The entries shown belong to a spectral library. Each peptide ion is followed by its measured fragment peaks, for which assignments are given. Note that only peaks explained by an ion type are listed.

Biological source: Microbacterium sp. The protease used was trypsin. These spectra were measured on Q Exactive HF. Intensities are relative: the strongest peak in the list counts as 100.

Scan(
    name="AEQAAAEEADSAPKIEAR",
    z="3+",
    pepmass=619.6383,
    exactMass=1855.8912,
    mass=[201.0869, 173.0922, 713.4290, 246.1564, 329.1446, 1057.5685, 143.0815, 986.5334, 871.4991, 200.1028, 1186.6082, 400.1812, 175.1191, 254.1127, 375.1983, 330.1309, 784.4635, 183.0769, 172.1076, 240.0974, 214.1187, 311.1345, 488.2826, 259.0919, 226.1545, 241.0815, 272.1233, 401.1652, 271.1393, 169.0967, 454.1926, 258.1091],
    intensity=[100, 96, 87, 47, 46, 40, 38, 34, 32, 24, 21, 19, 18, 18, 18, 17, 17, 17, 16, 11, 10, 9, 8, 8, 8, 8, 7, 7, 7, 6, 6, 6],
    label=["b2", "a2", "y6", "y2", "b3", "y10", "internal AA", "y9", "y8", "internal QA", "y11", "b4", "y1", "internal AAE-H2O", "y3", "internal AEE", "y7", "b2-H2O", "internal QA-CO", "internal EQ-H2O", "internal AAA", "b3-H2O", "y4", "internal EE", "internal PK", "internal EE-H2O", "internal AAE", "internal AAEE", "internal QAA", "internal AP", "b5-NH3", "internal EQ"]
)
Match confidence: 99%

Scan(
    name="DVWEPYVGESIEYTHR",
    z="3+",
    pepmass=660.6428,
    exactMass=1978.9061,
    mass=[159.0916, 187.1075, 1091.5120, 136.0757, 1190.5798, 175.1190, 705.3317, 905.4474, 215.1021, 576.2902, 360.1918, 818.4149, 1450.6871, 1034.4921, 546.2581, 312.1795, 1354.6400, 401.1823, 1353.6433],
    intensity=[100, 91, 38, 35, 21, 17, 17, 17, 14, 12, 12, 6, 6, 5, 5, 5, 5, 5, 5],
    label=["W immonium", "a2", "y9", "Y immonium", "y10", "y1", "y5", "y7", "b2", "y4", "internal PYV", "y6", "y12", "y8", "y9++", "y2", "y11 13C", "b3", "y11"]
)
Match confidence: 99%

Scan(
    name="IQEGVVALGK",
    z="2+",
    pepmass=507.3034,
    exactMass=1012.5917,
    mass=[86.0970, 772.4572, 242.1505, 225.1235, 204.1344, 388.2553, 317.2183, 487.3251, 643.4156, 129.1024, 72.0816, 883.4897, 186.1241, 84.0816, 754.4482, 258.1092, 900.5175, 84.0452, 147.1133, 327.2026, 286.1402, 101.0715, 214.1555, 371.1902, 385.2082, 230.1145],
    intensity=[100, 19, 17, 12, 11, 11, 9, 9, 8, 6, 6, 6, 4, 3, 3, 3, 3, 3, 3, 3, 2, 2, 1, 1, 1, 1],
    label=["L/I immonium", "y8", "b2", "b2-NH3", "y2", "y4", "y3", "y5", "y7", "y1-H2O", "V immonium", "y9-NH3", "y2-H2O", "K-NH3 immonium", "y8-H2O", "internal QE", "y9", "E-H2O immonium", "y1", "internal GVVA", "internal EGV", "Q immonium", "a2", "b3", "internal EGVV", "internal QE-CO"]
)
Match confidence: 99%

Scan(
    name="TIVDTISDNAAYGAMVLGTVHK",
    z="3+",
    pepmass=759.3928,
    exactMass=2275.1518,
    mass=[187.1442, 215.1392, 1012.5642, 1175.6318, 541.3109, 654.3958, 284.1720, 1246.6655, 316.1500, 298.1399, 884.5025, 955.5401, 215.1029, 217.0825, 266.1617, 753.4666, 388.1469, 383.2353, 314.2086, 411.2225, 1317.6995, 230.0776, 317.1106, 292.1305, 512.2722, 530.2855, 1431.7450, 201.1233, 429.2326, 301.1157, 395.2017, 484.2857, 625.3582, 417.1996],
    intensity=[100, 35, 15, 12, 10, 10, 8, 8, 7, 6, 5, 4, 4, 4, 4, 4, 4, 3, 2, 2, 2, 1, 1, 1, 1, 1, 1, 1, 1, 1, 1, 1, 1, 1],
    label=["a2", "b2", "y10", "y11", "y5", "y6", "y2", "y12", "internal VDT", "internal VDT-H2O", "y8", "y9", "internal VD", "internal DT", "y2-H2O", "y7", "internal SDNA", "y3", "b3", "b4-H2O", "y13", "internal DN", "internal SDN", "internal AYG", "b5-H2O", "b5", "y14", "internal IS", "b4", "internal DNA", "internal GTVH", "y4", "b6-H2O", "internal DTIS"]
)
Match confidence: 99%